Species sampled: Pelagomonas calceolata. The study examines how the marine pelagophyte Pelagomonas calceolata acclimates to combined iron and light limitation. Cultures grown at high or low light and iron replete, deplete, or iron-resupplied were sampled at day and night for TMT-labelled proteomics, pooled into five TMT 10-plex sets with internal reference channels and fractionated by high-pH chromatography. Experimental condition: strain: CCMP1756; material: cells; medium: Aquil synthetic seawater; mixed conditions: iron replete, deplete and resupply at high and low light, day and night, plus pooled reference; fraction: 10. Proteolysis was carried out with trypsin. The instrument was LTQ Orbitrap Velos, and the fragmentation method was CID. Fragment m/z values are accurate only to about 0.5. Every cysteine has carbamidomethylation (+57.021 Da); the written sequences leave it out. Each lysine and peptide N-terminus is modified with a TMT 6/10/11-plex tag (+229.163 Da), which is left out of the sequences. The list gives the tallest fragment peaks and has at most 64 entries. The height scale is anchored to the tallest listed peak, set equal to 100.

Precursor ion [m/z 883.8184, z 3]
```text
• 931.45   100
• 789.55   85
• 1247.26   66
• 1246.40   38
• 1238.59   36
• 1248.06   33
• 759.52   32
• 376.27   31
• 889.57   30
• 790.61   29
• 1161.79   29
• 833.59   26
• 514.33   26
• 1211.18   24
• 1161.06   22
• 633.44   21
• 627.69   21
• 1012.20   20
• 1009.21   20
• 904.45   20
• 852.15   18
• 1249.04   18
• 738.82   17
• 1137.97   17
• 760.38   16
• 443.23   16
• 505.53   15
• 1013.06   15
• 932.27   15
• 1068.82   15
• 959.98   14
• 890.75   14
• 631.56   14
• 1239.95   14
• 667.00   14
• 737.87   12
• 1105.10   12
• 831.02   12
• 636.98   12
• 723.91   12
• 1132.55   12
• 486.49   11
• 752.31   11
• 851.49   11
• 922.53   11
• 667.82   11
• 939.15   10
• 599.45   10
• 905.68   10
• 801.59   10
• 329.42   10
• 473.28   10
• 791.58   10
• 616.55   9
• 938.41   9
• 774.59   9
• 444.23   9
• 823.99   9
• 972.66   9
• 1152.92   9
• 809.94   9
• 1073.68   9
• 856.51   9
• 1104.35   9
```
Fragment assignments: b13(2+) = 931.45, y5 = 789.55, y10(2+) = 759.52, y1 = 376.27, b6 = 889.57, y5 M+1 = 790.61, b3 = 514.33, y3 = 633.44, y14(2+) = 1012.20, b15(2+) = 1009.21, y6 = 904.45, b17(2+) = 1137.97, y15(2+) = 1068.82, b6 M+1 = 890.75, y7(2+) = 631.56, y8(2+) = 667.00, y9(2+) = 723.91, b8 = 1132.55, a4 = 599.45, b5 or y17(3+) = 774.59, y11(2+) = 823.99, y16(2+) = 1104.35
Assignment: VNALFDNEANAKDGVQEK
ID confidence: 0.99
Not ruled out: none found
Modified residues: only the fixed ones
Chemical formula: C107[13C]12H192N27[15N]3O37
Theoretical neutral mass: 2648.4378 Da
Error: -1.7 ppm
Matched intensity: 44%
Bonds covered: 13 of 17
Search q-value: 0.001
Protein: DNA-directed RNA polymerase subunit (PECAL_4P12840, A0A8J2SW67)
Species: Pelagomonas calceolata
Precursor neutral mass: 2648.433 Da
Order not shown by the fragments: V1-N2, F5-D6, G14-V15, Q16-E17